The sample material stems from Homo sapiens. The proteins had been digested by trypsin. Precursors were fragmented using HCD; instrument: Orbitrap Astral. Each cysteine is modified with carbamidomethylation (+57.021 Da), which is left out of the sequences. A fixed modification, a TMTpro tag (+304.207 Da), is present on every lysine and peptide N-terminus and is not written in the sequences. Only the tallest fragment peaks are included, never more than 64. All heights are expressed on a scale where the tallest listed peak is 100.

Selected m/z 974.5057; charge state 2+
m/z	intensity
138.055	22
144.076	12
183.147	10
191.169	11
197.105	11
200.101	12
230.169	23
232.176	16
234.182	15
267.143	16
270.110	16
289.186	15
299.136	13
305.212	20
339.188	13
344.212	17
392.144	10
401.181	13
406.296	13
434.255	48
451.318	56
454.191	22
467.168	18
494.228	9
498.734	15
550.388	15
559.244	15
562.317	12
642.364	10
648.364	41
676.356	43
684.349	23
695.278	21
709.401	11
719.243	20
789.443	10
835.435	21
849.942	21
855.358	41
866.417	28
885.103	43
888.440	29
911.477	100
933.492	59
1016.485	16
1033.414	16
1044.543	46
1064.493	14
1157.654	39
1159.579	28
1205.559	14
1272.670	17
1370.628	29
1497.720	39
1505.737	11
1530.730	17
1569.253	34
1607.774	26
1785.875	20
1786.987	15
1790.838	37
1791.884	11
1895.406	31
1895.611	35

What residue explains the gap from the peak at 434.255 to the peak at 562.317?
The interval measures 128.062 and matches glutamine (Q), residue mass 128.059.

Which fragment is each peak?
y1+ +K: 451.318
y2+ +V: 550.388
y7+: 1044.543
y8+ +D: 1159.579
y9+ +I: 1272.670
b1+ +E: 434.255
b2+ +Q: 562.317
b3+ +N: 676.356
b4+ +I: 789.443
b6+ +DC: 1064.493
b11+: 1497.720
a3+: 648.364
whole tag: 305.212

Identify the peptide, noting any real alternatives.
{"EQNIDCGGGYVK": "99%"}

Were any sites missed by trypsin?
No, none.

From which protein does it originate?
Calreticulin (CALR, P27797), residues 100 to 111.

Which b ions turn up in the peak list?
b1, b2, b3, b4, b6 and b11.

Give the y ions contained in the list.
y1, y2, y7, y8 and y9.